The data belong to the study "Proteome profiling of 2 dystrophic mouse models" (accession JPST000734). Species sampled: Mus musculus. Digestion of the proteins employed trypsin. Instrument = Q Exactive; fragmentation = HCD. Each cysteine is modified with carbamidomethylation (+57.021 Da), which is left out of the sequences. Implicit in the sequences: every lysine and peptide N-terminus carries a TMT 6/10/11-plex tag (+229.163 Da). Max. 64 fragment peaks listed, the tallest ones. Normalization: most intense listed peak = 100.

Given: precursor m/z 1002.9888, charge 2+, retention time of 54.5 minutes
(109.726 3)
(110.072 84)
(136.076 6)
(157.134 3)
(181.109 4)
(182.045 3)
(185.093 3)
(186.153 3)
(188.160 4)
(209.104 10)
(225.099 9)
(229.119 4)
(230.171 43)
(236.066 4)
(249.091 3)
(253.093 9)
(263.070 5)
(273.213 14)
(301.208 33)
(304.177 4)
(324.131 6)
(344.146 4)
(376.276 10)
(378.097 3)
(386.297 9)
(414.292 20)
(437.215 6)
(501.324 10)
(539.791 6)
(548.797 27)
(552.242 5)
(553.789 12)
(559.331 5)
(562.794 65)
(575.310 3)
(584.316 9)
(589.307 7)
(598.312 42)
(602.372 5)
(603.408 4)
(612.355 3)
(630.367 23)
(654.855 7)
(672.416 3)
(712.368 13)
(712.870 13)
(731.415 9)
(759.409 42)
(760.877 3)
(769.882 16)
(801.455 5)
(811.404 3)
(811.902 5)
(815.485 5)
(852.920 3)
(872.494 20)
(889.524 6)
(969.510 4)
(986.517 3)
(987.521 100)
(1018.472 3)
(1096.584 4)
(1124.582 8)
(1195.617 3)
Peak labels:
| m/z | ion |
|---|---|
| 301.208 | b1 |
| 414.292 | b2 |
| 501.324 | b3 |
| 630.367 | b4 |
| 759.409 | b5 |
| 872.494 | b6 |
| 987.521 | b7 |
| 1124.582 | b8 |
| 562.794 | b8^2 |
| 1195.617 | b9 |
| 598.312 | b9^2 |
| 654.855 | b10^2 |
| 712.368 | b11^2 |
| 769.882 | b12^2 |
| 612.355 | b4-H2O |
| 969.510 | b7-H2O |
| 553.789 | b8-H2O^2 |
| 589.307 | b9-H2O^2 |
| 760.877 | b12-H2O^2 |
| 273.213 | a1 |
| 386.297 | a2 |
| 602.372 | a4 |
| 731.415 | a5 |
| 1096.584 | a8 |
| 181.109 | int HA-CO |
| 209.104 | int HA |
| 225.099 | int DH-CO |
| 229.119 | int LD |
| 249.091 | int M[Oxidation]T |
| 253.093 | int DH |
| 263.070 | int DM[Oxidation] |
| 324.131 | int DHA |
| 344.146 | int LN[Deamidated]D |
| 378.097 | int N[Deamidated]DM[Oxidation] |
| 437.215 | int LDHA |
| 110.072 | imm(H) |
| 230.171 | whole tag |
| 712.870 | b11^2 isotope |
Candidate sequences:
1. AISEELDHALN[Deamidated]DM[Oxidation]TSI (confidence 0.99)
Bond coverage: 12 of 15 | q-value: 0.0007 | Protein: Tropomyosin alpha-1 chain (Tpm1, P58771) | Taxon: Mus musculus | Observed mass: 2003.963 Da | Residues whose order the peaks leave open: M13-I16